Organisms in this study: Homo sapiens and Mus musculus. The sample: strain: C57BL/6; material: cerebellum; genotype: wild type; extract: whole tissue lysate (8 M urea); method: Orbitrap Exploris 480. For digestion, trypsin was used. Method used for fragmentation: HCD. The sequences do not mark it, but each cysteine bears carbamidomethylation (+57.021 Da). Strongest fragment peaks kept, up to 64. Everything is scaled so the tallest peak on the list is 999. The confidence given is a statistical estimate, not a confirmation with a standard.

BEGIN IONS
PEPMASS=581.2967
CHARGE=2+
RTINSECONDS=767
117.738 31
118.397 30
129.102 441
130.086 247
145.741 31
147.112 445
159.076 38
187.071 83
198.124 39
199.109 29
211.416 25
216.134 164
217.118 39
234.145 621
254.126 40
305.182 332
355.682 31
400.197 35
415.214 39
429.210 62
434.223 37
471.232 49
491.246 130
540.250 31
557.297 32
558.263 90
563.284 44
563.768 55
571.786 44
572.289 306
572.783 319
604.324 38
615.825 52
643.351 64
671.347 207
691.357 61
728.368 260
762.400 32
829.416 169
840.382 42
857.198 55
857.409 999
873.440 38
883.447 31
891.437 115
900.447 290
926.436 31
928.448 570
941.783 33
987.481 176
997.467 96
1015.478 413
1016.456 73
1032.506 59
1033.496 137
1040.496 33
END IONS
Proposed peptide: NREASLGEASK
How sure: almost certain
Other contenders: -
Modifications: none | Formula: C46H80N16O19 | Monoisotopic mass: 1160.5786 Da | Intensity explained: 89% | Bond coverage: 9 of 10 | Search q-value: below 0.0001
Fragment assignments: 147.112 [y1 +K], 234.145 [y2 +S], 305.182 [y3 +A], 434.223 [y4 +E], 491.246 [y5 +G], 604.324 [y6 +L], 691.357 [y7 +S], 762.400 [y8 +A], 891.437 [y9 +E], 400.197 [b3 +NRE], 471.232 [b4 +A], 558.263 [b5 +S], 671.347 [b6 +L], 728.368 [b7 +G], 857.409 [b8 +E], 429.210 [b8++], 928.448 [b9 +A], 1015.478 [b10 +S], 129.102 [y1-H2O], 130.086 [y1-NH3], 216.134 [y2-H2O], 217.118 [y2-NH3], 873.440 [y9-H2O], 254.126 [b2-NH3], 540.250 [b5-H2O], 355.682 [b7-H2O++], 840.382 [b8-NH3], 997.467 [b10-H2O], 643.351 [a6], 829.416 [a8], 900.447 [a9], 987.481 [a10], 572.289 [parent-H2O++], 572.783 [parent-NH3++], 159.076 [internal-AS], 187.071 [internal-GE]